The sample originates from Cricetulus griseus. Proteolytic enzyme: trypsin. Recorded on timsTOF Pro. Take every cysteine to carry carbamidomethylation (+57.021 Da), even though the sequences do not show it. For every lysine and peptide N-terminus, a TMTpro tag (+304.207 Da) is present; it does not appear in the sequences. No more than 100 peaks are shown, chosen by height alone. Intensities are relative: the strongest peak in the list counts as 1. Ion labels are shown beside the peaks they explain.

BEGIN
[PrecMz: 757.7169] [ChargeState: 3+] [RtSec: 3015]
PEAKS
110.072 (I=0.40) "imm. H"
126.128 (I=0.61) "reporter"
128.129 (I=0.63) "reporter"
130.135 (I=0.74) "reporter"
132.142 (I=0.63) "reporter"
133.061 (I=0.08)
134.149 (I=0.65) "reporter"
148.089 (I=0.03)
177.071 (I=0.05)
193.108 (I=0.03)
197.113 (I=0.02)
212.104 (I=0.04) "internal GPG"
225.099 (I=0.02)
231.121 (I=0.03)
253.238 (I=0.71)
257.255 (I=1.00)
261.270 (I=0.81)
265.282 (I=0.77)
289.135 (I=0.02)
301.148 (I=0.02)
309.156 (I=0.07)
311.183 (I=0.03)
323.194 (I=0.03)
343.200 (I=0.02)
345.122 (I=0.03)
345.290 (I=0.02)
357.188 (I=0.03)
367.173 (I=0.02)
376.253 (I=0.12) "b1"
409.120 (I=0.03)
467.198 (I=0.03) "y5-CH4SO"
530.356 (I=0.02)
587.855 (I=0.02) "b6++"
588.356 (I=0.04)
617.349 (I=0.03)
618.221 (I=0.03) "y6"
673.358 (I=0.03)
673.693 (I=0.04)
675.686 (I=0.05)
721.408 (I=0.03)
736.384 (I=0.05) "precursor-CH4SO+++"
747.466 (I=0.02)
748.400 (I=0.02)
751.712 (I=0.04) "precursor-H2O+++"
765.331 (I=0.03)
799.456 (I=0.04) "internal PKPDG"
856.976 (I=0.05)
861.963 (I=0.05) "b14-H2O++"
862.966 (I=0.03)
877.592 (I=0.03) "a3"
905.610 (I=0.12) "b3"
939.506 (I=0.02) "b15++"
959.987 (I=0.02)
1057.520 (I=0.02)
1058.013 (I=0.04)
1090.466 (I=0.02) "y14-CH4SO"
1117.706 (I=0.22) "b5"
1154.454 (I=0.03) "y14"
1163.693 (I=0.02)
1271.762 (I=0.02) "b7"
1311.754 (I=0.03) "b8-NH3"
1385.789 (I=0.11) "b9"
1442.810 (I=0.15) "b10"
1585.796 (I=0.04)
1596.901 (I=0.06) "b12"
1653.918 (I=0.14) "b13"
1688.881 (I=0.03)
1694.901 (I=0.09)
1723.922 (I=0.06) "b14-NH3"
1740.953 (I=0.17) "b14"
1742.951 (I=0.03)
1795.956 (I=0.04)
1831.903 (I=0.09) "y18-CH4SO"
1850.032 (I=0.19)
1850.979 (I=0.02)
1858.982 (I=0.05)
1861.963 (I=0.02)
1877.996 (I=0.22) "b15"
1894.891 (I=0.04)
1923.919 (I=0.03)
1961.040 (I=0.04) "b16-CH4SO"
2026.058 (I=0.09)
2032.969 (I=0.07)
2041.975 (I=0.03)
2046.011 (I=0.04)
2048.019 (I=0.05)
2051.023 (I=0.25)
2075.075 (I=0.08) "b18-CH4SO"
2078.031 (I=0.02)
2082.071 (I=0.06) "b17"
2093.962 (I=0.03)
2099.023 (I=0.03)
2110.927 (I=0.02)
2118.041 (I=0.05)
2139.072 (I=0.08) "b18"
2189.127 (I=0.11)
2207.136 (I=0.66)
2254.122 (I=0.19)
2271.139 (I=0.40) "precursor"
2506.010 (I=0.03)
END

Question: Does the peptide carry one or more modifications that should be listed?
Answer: Yes, the peptide has oxidation on M16.

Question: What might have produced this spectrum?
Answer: APKPDGPGGGPGGSHM(+15.99)GGN 99%

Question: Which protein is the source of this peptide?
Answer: RNA-binding protein FUS (Fus, A0A061I8T7), residues 441 to 459 (not unique: other genes encoding it, 1).

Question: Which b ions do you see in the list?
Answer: b1, b3, b5, b6, b7, b9, b10, b12, b13, b14, b15, b17 and b18.